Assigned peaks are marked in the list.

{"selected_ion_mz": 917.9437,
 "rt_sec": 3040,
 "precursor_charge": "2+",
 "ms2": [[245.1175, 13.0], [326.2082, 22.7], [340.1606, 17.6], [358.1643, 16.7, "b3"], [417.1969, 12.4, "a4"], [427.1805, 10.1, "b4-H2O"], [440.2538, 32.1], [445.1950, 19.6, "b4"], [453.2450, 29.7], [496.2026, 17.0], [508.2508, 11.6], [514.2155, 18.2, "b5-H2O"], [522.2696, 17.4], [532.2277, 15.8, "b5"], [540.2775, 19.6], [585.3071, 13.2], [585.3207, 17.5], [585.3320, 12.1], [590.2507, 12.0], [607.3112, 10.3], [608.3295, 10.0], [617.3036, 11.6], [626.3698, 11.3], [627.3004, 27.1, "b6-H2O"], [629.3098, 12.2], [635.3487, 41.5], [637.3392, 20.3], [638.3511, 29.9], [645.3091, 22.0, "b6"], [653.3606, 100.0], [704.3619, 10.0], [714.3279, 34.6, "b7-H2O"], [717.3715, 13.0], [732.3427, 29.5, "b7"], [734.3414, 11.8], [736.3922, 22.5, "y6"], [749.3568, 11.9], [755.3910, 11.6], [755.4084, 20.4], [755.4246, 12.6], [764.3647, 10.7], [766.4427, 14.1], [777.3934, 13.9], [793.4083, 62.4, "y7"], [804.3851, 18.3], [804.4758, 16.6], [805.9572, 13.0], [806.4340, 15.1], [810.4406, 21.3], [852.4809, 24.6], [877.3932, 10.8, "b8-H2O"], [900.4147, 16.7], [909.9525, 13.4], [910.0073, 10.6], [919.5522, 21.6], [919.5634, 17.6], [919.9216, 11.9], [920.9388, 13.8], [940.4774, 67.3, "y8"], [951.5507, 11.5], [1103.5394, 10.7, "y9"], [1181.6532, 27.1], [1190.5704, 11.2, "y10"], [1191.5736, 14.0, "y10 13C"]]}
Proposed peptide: DIESSLSYFGPDYTIK
Probability: 99%
Elemental formula: C84H123N17O29
Precursor error: +3.0 ppm
Intensity explained: 32%
Cleavages seen: 8 of 15
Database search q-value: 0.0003
Measured neutral mass: 1833.873 Da
Stretches of unproven order: D1-E3, P11-K16

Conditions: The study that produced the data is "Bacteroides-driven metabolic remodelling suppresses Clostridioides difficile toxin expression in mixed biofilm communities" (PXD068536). The sample is from Phocaeicola dorei CL02T00C15. Conditions of this sample: strain: CL02T00C15; medium: SAB+ broth. Proteins were cut into peptides with trypsin. MS used: timsTOF Pro.